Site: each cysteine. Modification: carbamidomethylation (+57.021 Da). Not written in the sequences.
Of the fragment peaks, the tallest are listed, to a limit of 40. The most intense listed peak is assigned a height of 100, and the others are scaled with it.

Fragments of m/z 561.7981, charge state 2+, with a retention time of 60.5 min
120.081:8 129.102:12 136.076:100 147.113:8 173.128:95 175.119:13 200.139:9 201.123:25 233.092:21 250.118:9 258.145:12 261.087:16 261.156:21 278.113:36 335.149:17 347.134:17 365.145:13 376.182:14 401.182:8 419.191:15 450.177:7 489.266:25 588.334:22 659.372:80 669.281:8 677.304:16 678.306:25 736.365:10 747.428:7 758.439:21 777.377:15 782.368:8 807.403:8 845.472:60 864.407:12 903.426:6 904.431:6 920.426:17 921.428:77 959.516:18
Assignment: YNSVAVLDGGK, 0.90
Modifications: none
Calculated monoisotopic mass: 1121.5717 Da
Mass error: +8.9 ppm
Cleavages seen: 9 of 10
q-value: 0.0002
Precursor neutral mass: 1121.582 Da
Order not shown by the fragments: none
Annotated peaks:
120.081 8 n/a
129.102 12 y1-18
136.076 100 immonium Y
147.113 8 y1
173.128 95 n/a
175.119 13 n/a
200.139 9 n/a
201.123 25 n/a
233.092 21 n/a
250.118 9 a2
258.145 12 n/a
261.087 16 b2-17
261.156 21 y3
278.113 36 b2
335.149 17 n/a
347.134 17 b3-18
365.145 13 b3
376.182 14 y4
401.182 8 n/a
419.191 15 n/a
450.177 7 n/a
489.266 25 y5
588.334 22 y6
659.372 80 y7
669.281 8 n/a
677.304 16 n/a
678.306 25 n/a
736.365 10 n/a
747.428 7 n/a
758.439 21 y8
777.377 15 n/a
782.368 8 n/a
807.403 8 n/a
845.472 60 y9
864.407 12 n/a
903.426 6 n/a
904.431 6 n/a
920.426 17 n/a
921.428 77 n/a
959.516 18 y10
Apparently also in the isolation window: SLGSVNLDCR/2 at m/z 560.78, with 175.119 -> y1, 201.123 -> b2, 258.145 -> b3, 335.149 -> y2, 450.177 -> y3, 677.304 -> y5, 920.426 -> y8

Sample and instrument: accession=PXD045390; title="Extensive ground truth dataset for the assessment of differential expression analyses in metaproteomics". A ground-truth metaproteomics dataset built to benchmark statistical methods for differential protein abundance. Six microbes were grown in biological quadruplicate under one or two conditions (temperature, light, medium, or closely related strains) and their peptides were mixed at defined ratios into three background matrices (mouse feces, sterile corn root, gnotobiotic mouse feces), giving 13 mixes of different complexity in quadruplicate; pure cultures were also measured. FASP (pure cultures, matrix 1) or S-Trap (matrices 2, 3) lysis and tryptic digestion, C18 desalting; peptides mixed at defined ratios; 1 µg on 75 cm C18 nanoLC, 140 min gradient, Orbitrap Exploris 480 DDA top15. The proteins underwent trypsin digestion. Mass spectrometer Orbitrap Exploris 480, fragmentation HCD.